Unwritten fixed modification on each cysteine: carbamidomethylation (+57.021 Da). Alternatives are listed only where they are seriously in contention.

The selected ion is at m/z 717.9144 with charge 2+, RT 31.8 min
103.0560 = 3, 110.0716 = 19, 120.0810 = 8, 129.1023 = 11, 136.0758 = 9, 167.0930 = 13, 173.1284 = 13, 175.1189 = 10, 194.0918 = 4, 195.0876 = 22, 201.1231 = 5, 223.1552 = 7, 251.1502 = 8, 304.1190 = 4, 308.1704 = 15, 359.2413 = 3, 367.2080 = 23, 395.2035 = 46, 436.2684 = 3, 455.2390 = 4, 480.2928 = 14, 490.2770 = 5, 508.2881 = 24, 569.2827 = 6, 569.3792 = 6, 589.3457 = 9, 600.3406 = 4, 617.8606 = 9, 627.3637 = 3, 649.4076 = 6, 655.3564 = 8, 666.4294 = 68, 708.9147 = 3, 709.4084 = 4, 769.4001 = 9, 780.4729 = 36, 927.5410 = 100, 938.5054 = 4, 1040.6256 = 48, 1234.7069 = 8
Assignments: y1 +R at 175.12, y3 +IA at 359.24, y5 +PI at 569.38, y6 +P at 666.43, y7 +N at 780.47, y8 +F at 927.54, y9 +I at 1040.63, y10(2+) +H at 589.35, y11 +G at 1234.71, y11(2+) at 617.86, b2 +TV at 201.12, b4 +GH at 395.20, b5 +I at 508.29, b6 +F at 655.36, b7 +N at 769.40, y6-NH3 at 649.41, b5-H2O at 490.28, a2 at 173.13, a4 at 367.21, a5 at 480.29, a6 at 627.36, precursor-H2O(2+) at 708.91, precursor-NH3(2+) at 709.41, int. GH-CO at 167.09, int. GH at 195.09, int. HI-CO at 223.16, int. HI at 251.15, int. GHI at 308.17, int. GHIF at 455.24, immonium H at 110.07, immonium F at 120.08
Best match: TVGHIFNPPIIAR [99%]
Modified residues: none
Formula: C67H107N19O16
Mass error: -0.0 ppm
Intensity explained: 92%
Cleavages seen: 9 of 12
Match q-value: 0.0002
Measured neutral mass: 1433.814 Da
Stretches of unproven order: T1-V2, P9-I10, I11-A12

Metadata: Source species: Pocillopora acuta. Experimental condition: material: whole larvae (pool of 10); time: planula larva. The protease here was trypsin. Which instrument and fragmentation? Q Exactive HF and HCD.